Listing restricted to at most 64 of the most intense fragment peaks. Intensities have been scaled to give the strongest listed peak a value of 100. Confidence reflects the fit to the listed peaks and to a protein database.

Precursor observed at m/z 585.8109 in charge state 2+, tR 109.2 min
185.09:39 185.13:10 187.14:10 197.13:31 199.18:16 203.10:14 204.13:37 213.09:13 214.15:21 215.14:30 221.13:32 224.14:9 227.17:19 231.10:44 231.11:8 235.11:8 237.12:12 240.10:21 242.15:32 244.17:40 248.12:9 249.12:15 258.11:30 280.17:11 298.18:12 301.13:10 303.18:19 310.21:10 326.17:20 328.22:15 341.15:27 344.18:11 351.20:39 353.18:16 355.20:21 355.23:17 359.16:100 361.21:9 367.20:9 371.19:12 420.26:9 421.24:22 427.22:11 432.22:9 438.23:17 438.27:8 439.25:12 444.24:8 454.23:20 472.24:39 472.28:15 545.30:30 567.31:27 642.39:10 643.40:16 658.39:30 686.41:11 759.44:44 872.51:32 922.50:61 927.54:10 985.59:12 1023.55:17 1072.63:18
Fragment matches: y2+ +QR 303.18, y3+ +E 432.22, y4+ +L 545.30, y5+ +L 658.39, y6+ +T 759.44, y7+ +Y 922.50, y8+ +T 1023.55, b2+ +FT 249.12, b2-H2O+ 231.11, a2+ 221.13
Ranked matches:
1. FTYTLLEQR: 0.99
Chemical formula: C54H83N13O16
Monoisotopic mass: 1169.6081 Da
Matched intensity: 20%
Cleavages seen: 7 of 8
Protein match: non-specific serine/threonine protein kinase (CT1526, Q8KC98)
Location: 746-754
Protein's organism: Chlorobaculum tepidum
Stretches of unproven order: Q8-R9

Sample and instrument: The origin of the sample is Chlorobaculum tepidum TLS. The sample: material: whole cell lysate; time: 20 hours post incubation. The proteins underwent trypsin digestion. Fragmentation used: HCD.